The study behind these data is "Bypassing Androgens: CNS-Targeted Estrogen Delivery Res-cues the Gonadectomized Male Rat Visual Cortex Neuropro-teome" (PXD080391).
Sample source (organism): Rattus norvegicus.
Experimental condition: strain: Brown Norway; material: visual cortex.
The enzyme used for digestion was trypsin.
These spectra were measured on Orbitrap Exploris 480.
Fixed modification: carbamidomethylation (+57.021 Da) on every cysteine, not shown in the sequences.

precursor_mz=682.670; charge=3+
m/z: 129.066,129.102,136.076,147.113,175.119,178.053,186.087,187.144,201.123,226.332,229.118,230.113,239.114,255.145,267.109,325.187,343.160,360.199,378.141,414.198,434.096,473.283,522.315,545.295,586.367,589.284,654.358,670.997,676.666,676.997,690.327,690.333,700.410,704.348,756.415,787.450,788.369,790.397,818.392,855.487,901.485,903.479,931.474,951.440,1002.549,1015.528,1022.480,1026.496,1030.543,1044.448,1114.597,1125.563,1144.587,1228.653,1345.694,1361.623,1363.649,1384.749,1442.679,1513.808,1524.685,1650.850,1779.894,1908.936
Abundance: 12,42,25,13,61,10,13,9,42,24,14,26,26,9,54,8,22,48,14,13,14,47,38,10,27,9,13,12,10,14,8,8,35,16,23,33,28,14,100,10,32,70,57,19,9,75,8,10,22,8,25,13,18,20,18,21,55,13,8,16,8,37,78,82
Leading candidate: HEEHERPEFVAYPHLR (confidence 99%)
Mods: none | Elemental formula: C92H132N28O26 | Explained intensity: 33% | Bonds covered: 11 of 15 | From protein: Cytochrome c oxidase subunit 6A1, mitochondrial (Cox6a1, P10818) | Protein positions: 65-80 | Species: Rattus norvegicus
Peak labels: 1908.936 is y15, 1779.894 is y14, 175.119 is y1, 267.109 is b2, 522.315 is y4, 1650.850 is y13, 239.114 is a2, 136.076 is Imm-Y, 756.415 is y6, 1361.623 is b11, 1228.653 is y10, 676.997 is precursor-NH3 3+, 378.141 is b3-H2O, 1384.749 is y11, 855.487 is y7, 676.666 is precursor-H2O 3+, 1002.549 is y8, 1044.448 is b8, 1524.685 is b12
Apparently also in the isolation window: GATLSHHNIVNNSNLIGQR [z=3] - 129.066 is b2, 230.113 is b3, 360.199 is y3, 473.283 is y4, 586.367 is y5, 700.410 is y6, 704.348 is b7, 818.392 is b8, 901.485 is y8, 931.474 is b9, 1015.528 is y9, 1030.543 is b10, 1114.597 is y10, 1144.587 is b11